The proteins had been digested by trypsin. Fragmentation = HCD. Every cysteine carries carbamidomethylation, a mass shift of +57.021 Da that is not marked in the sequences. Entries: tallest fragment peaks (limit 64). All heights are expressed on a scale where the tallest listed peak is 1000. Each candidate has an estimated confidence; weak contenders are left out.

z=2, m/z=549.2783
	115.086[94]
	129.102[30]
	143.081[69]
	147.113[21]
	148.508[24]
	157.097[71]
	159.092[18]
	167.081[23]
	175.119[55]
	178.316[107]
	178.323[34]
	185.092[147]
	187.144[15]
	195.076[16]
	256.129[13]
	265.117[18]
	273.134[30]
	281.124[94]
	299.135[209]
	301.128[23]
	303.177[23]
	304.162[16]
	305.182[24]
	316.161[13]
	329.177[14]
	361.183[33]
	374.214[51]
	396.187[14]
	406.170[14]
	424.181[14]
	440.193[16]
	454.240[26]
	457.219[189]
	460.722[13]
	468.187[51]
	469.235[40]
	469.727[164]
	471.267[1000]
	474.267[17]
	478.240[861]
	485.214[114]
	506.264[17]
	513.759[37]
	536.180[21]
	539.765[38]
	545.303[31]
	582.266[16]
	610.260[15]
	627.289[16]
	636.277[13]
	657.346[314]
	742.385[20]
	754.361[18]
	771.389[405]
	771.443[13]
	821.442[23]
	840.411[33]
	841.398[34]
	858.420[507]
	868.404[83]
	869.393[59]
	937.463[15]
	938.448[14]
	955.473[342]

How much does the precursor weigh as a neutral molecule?
With 1.00728 as the proton mass, (m/z − 1.00728) × 2 = 1096.542 Da.

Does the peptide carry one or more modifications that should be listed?
None.

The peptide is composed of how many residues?
11 amino acid residues.

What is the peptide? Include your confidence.
- AAPSNWPAGAR (high)

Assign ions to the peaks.
175.119 = y1 +R; 303.177 = y3 +GA; 374.214 = y4 +A; 471.267 = y5 +P; 657.346 = y6 +W; 329.177 = y6^2+; 771.389 = y7 +N; 858.420 = y8 +S; 955.473 = y9 +P; 478.240 = y9^2+; 513.759 = y10^2+ +A; 143.081 = b2 +AA; 627.289 = b6; 454.240 = y5-NH3; 754.361 = y7-NH3; 840.411 = y8-H2O; 841.398 = y8-NH3; 937.463 = y9-H2O; 938.448 = y9-NH3; 469.235 = y9-H2O^2+; 469.727 = y9-NH3^2+; 424.181 = b5-NH3; 610.260 = b6-NH3; 115.086 = a2; 157.097 = internal PS-CO; 167.081 = internal PS-H2O; 185.092 = internal PS; 256.129 = internal APS; 273.134 = internal NW-CO; 281.124 = internal PSN-H2O; 299.135 = internal PSN; 301.128 = internal NW; 485.214 = internal PSNW; 582.266 = internal PSNWP; 159.092 = imm. W